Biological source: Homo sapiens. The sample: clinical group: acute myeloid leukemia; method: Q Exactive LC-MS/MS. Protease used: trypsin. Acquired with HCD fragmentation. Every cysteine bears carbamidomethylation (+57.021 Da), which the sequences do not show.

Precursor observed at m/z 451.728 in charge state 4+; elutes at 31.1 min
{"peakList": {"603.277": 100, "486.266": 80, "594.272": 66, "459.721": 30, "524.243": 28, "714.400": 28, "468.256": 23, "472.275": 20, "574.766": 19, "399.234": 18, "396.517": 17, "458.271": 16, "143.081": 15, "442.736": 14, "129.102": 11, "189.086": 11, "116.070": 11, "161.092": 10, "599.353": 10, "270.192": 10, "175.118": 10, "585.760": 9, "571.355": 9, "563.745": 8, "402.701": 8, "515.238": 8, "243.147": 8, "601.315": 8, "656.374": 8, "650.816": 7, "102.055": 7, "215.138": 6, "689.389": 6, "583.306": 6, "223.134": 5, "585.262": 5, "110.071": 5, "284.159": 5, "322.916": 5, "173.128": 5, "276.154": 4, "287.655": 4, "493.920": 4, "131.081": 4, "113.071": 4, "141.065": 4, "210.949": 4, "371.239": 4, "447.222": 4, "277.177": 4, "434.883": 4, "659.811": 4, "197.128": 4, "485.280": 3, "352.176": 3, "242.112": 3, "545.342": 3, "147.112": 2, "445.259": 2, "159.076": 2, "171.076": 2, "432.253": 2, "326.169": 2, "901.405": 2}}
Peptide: RLQ[+0.9840]SIGTENTEENRR, secure, 99%
Mods: deamidation on Q3 | Molecular formula: C71H122N26O29 | Share of listed intensity explained: 65% | Protein match: Fructose-bisphosphate aldolase A (ALDOA, P04075) | Protein positions: 43-57 | Precursor neutral mass: 1802.883 Da | Stretches of unproven order: R1-L2, N13-R14
Interpreted peaks:
102.055	immonium E
131.081	GT-CO internal
141.065	GT-H2O internal
159.076	GT internal
175.118	y1
223.134	y3++
270.192	b2
287.655	y4++
352.176	y5++
371.239	a3
399.234	b3
402.701	y6++
445.259	y3
447.222	parent-H2O++++
458.271	a4
459.721	y7++
468.256	b4-H2O
486.266	b4
515.238	y8-H2O++
524.243	y8++
571.355	a5
574.766	y9++
594.272	y10-H2O++
599.353	b5
603.277	y10++
650.816	y11-H2O++
656.374	b6
901.405	y7-NH3